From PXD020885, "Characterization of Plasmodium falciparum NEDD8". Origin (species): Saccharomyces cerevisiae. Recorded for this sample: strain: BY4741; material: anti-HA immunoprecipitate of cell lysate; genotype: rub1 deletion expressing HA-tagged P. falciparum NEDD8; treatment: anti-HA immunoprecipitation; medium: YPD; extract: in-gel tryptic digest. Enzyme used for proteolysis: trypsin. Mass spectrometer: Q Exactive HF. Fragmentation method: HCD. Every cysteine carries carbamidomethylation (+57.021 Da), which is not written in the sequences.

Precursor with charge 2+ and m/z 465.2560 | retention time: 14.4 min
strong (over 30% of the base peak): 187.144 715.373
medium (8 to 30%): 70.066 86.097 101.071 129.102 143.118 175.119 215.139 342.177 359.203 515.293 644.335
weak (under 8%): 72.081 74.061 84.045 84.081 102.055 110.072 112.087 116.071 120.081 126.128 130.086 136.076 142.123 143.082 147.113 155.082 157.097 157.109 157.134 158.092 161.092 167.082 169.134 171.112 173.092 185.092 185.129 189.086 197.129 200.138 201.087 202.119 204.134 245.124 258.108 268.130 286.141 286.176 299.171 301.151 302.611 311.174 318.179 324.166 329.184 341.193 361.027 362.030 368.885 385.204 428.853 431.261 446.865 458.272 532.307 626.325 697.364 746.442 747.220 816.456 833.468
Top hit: unidentified
Precursor neutral mass: 928.497 Da